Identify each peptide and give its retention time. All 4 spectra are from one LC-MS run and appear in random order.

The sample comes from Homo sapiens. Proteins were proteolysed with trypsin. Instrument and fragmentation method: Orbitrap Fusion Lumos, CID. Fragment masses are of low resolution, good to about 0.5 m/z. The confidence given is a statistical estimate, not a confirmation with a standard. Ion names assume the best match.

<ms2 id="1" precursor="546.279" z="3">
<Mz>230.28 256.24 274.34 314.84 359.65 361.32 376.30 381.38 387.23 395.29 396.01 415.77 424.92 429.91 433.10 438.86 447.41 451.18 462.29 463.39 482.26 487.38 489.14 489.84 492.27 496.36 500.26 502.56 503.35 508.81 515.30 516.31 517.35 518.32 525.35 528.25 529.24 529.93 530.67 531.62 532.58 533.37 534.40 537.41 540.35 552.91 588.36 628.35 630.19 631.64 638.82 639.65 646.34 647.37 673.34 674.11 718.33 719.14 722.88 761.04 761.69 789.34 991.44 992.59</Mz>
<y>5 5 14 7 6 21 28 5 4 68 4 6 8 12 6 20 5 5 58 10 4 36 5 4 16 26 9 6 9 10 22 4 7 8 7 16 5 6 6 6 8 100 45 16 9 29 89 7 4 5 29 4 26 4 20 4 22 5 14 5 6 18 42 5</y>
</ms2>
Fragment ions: 274.34 y2 +VR; 361.32 y3 +S; 462.29 y4 +T; 533.37 y5 +A; 646.34 y6 +I; 381.38 y7++ +D; 424.92 y8++ +S; 492.27 b2 +[+229.1629]-LC[+45.9877]; 718.33 b4 +PE; 789.34 b5 +A; 395.29 b5++; 438.86 b6++ +S; 991.44 b7 +D; 496.36 b7++; 552.91 b8++ +I; 588.36 b9++ +A; 256.24 y2-H2O; 515.30 y5-H2O; 429.91 b6-H2O++; 487.38 b7-H2O++; 673.34 b11-H2O++; 722.88 b12-H2O++; 638.82 b10++ or y12-H2O++; 540.35 p-H2O+++; 463.39 y4 iso1; 534.40 y5 iso1; 647.37 y6 iso1; 719.14 b4 iso1; 992.59 b7 iso1
Best match: [+229.1629]-LC[+45.9877]PEASDIATSVR (confidence 0.99)
RT (min): 75.7

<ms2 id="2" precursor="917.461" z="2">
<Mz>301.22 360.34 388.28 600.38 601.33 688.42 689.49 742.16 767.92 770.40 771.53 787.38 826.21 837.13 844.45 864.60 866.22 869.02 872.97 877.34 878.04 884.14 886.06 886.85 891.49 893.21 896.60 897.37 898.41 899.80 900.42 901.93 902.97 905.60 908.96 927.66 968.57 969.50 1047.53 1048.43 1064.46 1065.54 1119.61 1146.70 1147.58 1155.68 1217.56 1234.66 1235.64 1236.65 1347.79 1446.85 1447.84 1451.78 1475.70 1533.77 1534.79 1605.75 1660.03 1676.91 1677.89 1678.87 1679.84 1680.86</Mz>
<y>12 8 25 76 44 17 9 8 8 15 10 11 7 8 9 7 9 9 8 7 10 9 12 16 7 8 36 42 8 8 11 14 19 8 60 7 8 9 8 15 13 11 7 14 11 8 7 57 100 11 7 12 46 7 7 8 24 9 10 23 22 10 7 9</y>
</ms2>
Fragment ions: 688.42 y6; 787.38 y7 +V; 1064.46 y9 +C[+45.9877]Q; 1234.66 y11 +GL; 1446.85 y13 +PD; 1533.77 y14 +S; 301.22 b1 +[+229.1629]-A; 388.28 b2 +S; 600.38 b4 +PD; 770.40 b6 +GL; 1047.53 b8 +C[+45.9877]Q; 1146.70 b9 +V; 1217.56 y11-NH3; 891.49 a7; 360.34 y3 or a2; 689.49 y6 iso1; 771.53 b6 iso1; 1065.54 y9 iso1; 1147.58 b9 iso1
Best match: [+229.1629]-ASPDGLC[+45.9877]QVSLQQGR (confidence 0.99)
RT (min): 71.5

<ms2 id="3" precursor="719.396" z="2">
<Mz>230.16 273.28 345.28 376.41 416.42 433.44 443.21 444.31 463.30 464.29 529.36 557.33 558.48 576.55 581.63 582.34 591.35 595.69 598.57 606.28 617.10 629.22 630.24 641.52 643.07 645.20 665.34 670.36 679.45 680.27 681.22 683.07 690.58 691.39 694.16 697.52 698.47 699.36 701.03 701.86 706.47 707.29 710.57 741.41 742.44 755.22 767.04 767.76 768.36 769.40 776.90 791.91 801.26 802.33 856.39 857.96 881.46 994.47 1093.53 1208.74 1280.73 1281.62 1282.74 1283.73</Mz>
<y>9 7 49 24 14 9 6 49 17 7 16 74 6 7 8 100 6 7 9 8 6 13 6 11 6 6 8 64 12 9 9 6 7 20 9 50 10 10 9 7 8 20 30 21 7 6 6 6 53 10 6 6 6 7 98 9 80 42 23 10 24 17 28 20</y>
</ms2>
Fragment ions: 376.41 y1 +K[+229.1629]; 433.44 y2 +G; 582.34 y3 +C[+45.9877]; 697.52 y4 +D; 768.36 y5 +A; 881.46 y6 +I; 994.47 y7 +I; 1093.53 y8 +V; 345.28 b1 +[+229.1629]-D; 444.31 b2 +V; 557.33 b3 +I; 670.36 b4 +I; 741.41 b5 +A; 856.39 b6 +D; 529.36 a3; 416.42 a2 or y2-NH3; 710.57 p-H2O++; 558.48 b3 iso1; 698.47 y4 iso1; 742.44 b5 iso1; 769.40 y5 iso1
Best match: [+229.1629]-DVIIADC[+45.9877]GK[+229.1629] (confidence 0.99)
RT (min): 75.5

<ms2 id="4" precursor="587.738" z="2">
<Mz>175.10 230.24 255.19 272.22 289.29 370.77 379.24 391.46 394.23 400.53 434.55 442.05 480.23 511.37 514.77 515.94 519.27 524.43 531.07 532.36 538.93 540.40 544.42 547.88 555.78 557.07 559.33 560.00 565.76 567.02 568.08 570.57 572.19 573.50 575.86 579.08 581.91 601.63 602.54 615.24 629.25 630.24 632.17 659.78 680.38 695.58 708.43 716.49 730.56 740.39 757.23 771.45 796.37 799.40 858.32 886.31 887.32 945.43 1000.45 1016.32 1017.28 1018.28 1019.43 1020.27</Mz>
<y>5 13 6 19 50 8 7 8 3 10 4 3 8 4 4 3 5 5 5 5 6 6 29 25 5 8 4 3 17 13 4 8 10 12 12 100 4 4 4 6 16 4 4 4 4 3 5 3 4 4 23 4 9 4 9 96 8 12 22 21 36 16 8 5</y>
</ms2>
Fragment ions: 175.10 y1 +R; 289.29 y2 +N; 796.37 y6; 379.24 b1 +[+229.1629]-C[+45.9877]; 480.23 b2 +T; 629.25 b3 +C[+45.9877]; 757.23 b4 +Q; 886.31 b5 +E; 1000.45 b6 +N; 272.22 y2-NH3; 858.32 a5; 579.08 p-H2O++; 630.24 b3 iso1; 887.32 b5 iso1
Best match: [+229.1629]-C[+45.9877]TC[+45.9877]QENR (confidence 0.95)
RT (min): 44.8